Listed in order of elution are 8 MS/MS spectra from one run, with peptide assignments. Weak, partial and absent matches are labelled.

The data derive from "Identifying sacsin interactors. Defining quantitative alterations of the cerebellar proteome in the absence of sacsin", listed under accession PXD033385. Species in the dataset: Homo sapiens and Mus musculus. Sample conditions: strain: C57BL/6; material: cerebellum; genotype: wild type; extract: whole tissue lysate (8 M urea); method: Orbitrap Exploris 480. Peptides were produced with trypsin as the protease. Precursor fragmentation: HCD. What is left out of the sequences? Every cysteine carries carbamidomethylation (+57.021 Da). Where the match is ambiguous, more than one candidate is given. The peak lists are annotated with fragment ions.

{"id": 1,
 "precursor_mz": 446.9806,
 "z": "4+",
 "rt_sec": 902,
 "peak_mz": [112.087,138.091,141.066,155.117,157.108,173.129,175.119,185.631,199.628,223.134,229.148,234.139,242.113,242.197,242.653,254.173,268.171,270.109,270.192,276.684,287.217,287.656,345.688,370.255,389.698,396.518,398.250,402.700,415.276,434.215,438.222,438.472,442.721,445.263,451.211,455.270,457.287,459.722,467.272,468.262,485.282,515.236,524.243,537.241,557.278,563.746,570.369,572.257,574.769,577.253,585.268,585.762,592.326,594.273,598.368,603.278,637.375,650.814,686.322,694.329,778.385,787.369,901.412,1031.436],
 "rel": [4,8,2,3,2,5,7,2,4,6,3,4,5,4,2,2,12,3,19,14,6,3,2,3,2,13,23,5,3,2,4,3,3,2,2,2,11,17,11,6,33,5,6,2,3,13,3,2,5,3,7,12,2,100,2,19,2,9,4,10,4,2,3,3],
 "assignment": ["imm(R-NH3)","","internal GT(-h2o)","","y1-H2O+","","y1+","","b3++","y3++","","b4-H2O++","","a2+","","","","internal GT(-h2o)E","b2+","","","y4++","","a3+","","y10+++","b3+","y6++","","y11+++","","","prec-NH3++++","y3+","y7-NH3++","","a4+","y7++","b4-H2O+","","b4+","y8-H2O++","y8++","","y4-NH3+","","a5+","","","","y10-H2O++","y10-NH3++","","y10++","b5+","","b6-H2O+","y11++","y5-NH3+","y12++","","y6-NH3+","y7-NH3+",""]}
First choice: RLQSIGT(-h2o)ENTEENRR (35%) or RLQSIGTE(-h2o)NTEENRR (10%)
These differ only in where the modification sits.

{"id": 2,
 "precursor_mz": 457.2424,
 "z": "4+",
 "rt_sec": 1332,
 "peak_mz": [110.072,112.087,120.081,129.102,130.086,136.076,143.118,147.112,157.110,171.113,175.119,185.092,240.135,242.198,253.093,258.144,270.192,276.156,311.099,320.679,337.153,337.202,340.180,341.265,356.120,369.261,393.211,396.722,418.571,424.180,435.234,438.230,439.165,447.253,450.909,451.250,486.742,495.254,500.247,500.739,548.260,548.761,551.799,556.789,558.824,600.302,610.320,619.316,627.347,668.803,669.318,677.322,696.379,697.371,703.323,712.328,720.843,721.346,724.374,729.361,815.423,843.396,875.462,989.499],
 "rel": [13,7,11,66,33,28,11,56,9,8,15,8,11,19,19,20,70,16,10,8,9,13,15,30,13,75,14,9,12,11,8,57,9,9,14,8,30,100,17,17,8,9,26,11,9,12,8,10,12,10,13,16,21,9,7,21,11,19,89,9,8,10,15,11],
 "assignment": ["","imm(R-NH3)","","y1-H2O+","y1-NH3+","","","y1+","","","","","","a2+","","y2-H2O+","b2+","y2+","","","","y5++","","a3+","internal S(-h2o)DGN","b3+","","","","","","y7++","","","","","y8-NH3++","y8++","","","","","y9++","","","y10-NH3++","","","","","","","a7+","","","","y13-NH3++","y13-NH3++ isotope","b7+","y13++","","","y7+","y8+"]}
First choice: RLVS(-h2o)DGNINSDRIQEK (50%) or RLVSD(-h2o)GNINSDRIQEK (35%)
These differ only in where the modification sits.

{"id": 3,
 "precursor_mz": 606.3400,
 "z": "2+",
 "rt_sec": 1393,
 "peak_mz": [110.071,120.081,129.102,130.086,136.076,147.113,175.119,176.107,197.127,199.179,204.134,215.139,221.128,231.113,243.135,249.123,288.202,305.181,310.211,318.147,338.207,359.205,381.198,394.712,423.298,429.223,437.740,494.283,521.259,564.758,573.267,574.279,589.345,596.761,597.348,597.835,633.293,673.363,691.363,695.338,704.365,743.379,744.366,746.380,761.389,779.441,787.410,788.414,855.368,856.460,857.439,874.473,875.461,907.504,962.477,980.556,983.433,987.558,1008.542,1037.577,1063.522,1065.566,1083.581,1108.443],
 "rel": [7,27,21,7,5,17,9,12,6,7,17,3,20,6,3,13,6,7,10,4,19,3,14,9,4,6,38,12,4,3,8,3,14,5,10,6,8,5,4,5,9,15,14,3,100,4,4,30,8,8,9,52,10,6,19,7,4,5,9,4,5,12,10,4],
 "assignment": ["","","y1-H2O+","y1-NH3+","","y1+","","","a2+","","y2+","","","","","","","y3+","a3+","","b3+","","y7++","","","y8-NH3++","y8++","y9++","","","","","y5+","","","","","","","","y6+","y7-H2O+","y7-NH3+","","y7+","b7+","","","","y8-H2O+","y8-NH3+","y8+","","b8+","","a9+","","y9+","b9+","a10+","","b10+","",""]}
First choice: (pyro)-ELIIGDRQTGK (75%)

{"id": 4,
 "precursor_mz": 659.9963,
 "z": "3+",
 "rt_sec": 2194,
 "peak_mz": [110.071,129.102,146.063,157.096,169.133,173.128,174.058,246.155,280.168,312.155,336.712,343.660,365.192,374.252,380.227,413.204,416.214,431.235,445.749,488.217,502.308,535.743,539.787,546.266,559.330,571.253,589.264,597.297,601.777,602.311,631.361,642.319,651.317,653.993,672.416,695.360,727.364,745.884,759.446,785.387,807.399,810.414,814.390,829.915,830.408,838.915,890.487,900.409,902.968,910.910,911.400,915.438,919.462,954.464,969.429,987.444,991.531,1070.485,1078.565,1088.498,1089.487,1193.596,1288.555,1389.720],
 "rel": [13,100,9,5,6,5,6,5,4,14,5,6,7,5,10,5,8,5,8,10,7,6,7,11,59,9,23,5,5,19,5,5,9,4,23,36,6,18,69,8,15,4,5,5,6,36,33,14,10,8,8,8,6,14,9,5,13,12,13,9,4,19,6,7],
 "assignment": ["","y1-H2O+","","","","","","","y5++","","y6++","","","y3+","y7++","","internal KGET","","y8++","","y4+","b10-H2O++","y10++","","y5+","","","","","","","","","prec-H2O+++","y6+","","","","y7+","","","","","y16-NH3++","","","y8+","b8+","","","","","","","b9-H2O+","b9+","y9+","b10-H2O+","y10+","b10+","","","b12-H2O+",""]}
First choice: (carb)-MKGETPVNSTMSIGQARK (35%)

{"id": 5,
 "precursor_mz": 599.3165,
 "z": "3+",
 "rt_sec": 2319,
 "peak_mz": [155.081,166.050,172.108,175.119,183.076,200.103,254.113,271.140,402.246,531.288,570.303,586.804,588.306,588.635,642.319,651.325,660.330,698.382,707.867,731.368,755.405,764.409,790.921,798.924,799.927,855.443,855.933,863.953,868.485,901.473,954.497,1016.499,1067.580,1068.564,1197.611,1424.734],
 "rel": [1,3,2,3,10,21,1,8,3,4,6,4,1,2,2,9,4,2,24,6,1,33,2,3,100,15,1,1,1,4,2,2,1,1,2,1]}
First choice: unidentified

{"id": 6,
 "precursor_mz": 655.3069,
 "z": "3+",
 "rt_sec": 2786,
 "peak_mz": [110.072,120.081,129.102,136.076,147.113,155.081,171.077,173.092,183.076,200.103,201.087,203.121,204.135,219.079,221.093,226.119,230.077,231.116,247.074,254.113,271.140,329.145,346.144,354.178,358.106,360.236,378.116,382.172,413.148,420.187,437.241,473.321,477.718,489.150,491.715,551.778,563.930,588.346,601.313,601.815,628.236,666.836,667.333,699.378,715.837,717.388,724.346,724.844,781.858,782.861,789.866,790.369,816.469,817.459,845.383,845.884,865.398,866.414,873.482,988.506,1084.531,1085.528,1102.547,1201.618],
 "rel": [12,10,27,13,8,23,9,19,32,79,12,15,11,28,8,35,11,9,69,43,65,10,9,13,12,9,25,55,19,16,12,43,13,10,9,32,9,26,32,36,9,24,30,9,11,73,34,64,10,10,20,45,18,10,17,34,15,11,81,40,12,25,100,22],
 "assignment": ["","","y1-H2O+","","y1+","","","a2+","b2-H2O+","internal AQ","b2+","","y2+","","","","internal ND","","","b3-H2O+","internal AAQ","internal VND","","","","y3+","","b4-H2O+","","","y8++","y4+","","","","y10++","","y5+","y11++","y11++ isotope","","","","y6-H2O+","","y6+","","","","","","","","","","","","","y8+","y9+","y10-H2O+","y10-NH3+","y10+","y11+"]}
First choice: EAAQVDM(ox)VNDGVEDLRGK as its M+2 isotope (55%) or EAAQ(deam)VDM(ox)VNDGVEDLRGK as its M+1 isotope (30%)
Deamidation and a 13C precursor both add about 1 Da.

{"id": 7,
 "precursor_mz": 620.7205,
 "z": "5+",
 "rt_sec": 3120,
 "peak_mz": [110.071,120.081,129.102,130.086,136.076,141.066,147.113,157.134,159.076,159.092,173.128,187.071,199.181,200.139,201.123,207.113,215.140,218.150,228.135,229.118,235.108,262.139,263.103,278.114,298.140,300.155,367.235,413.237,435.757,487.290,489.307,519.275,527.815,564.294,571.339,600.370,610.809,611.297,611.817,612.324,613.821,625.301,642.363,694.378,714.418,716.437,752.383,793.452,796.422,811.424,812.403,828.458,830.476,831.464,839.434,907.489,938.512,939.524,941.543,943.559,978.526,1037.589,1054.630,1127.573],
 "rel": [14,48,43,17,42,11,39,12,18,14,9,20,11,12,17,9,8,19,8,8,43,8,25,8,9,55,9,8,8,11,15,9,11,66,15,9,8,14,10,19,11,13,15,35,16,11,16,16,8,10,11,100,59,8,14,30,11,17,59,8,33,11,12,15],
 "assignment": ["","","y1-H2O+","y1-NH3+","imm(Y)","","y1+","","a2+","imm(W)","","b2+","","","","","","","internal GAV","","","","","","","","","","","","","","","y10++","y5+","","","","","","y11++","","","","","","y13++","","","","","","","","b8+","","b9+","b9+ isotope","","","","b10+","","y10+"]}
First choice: GEWIKPGAVVIDCGINYVPDDTKPNGRK as its M+1 isotope (90%)
Calculated monoisotopic mass: 3097.5655 Da; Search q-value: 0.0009

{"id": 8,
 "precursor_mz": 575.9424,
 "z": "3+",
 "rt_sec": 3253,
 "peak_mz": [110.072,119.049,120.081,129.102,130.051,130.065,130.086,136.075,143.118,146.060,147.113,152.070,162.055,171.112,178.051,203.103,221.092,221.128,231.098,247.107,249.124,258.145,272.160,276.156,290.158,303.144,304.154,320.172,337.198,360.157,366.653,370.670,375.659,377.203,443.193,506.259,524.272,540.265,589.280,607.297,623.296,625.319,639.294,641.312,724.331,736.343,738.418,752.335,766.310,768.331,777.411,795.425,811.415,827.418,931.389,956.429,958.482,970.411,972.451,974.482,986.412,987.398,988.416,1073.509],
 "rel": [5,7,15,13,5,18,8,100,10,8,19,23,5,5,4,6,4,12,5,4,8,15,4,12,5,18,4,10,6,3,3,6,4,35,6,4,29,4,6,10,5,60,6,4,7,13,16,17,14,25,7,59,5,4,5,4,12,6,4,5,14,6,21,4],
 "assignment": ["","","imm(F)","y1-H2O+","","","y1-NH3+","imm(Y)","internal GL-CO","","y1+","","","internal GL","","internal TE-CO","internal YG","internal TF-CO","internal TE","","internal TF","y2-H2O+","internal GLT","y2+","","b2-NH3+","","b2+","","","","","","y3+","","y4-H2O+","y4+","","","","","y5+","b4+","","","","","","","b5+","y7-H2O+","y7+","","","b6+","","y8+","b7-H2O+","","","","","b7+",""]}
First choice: YRW(diox)TEYGLTFTEK (70%)